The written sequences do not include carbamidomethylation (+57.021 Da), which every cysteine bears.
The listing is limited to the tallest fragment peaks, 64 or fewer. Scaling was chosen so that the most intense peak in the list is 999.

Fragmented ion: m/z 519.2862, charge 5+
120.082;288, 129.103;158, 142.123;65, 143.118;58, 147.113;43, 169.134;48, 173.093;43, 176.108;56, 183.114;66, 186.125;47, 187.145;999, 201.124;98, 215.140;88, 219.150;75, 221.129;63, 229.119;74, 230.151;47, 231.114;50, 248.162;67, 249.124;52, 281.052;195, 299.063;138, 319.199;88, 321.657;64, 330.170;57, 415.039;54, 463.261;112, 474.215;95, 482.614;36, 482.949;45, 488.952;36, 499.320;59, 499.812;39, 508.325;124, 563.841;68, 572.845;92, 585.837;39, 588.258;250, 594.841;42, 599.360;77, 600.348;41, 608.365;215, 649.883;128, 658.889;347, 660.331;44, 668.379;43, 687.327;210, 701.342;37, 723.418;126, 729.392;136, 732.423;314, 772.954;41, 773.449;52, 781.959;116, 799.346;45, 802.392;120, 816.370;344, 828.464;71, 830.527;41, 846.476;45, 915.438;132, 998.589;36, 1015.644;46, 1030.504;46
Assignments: 120.082 immonium F; 129.103 y1-H2O; 147.113 y1; 173.093 internal-TA; 186.125 internal-GK; 187.145 a2; 201.124 internal-VE-CO; 215.140 b2; 221.129 internal-FT-CO; 229.119 internal-VE; 230.151 y2-H2O; 231.114 internal-FT-H2O; 248.162 y2; 249.124 internal-FT; 319.199 y3; 474.215 internal-GRME; 499.320 y10-H2O++; 499.812 y10-NH3++; 508.325 y10++; 563.841 y11-H2O++; 572.845 y11++; 599.360 y12-H2O++; 608.365 y12++; 649.883 y13-H2O++; 658.889 y13++; 723.418 y14-H2O++; 732.423 y14++; 772.954 y15-H2O++; 773.449 y15-NH3++; 781.959 y15++; 802.392 b7; 830.527 y8; 846.476 y16++; 1015.644 y10; 1030.504 b9
Call: TIGRMENVEVFTAEGKGRGLKATK
Confidence in the match: 0.99
PTMs: none
Chemical formula: C111H190N34O35S
Mass error: +3.6 ppm
Backbone bonds with an ion: 13 of 23
From protein: Histone-lysine N-methyltransferase SMYD1 (SMYD1, Q8NB12)
Species: Homo sapiens
Residues whose order the peaks leave open: T1-I2, G3-N7, G15-K16, G17-K21

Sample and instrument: The material is from Homo sapiens. The enzyme used for digestion was trypsin. Ion dissociation was performed by HCD.